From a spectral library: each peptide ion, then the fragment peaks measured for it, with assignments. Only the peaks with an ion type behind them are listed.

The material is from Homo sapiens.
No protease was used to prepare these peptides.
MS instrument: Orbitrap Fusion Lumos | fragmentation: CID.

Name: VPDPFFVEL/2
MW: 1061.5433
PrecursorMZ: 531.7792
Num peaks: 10
197.1282 49 b2
243.1336 213 y2-18
261.1440 145 y2
342.2003 17 y3-18
360.2113 143 y3
507.2793 114 y4
556.2766 140 b5
703.3461 210 b6
802.4131 747 b7
931.4555 999 b8
Estimated confidence: 98%

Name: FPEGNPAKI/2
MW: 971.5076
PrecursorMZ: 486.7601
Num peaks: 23
217.1332 136 a2
227.1022 29 internal PE
245.1279 112 b2
260.1962 127 y2
297.1921 37 internal PAK
374.1710 86 b3
398.1639 14 internal PEGN
404.2209 37 y8-18(2+)
413.2262 999 y8(2+)
421.2133 43 b8(2+)
428.2856 153 y4
528.2101 15 b5-17
542.3301 34 y5
545.2347 155 b5
566.2543 29 internal PEGNPA
599.3502 217 y6
695.3126 16 b7-18
696.2990 187 b7-17
710.3836 71 y7-18
713.3248 635 b7
728.3930 432 y7
825.4478 152 y8
841.4193 198 b8
Estimated confidence: 99%

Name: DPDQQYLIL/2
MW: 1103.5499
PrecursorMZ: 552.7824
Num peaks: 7
245.1855 196 y2
521.3297 74 y4
535.2158 48 internal DQQY
584.2311 66 b5
747.2939 124 b6
860.3784 999 b7
973.4626 914 b8
Estimated confidence: 99%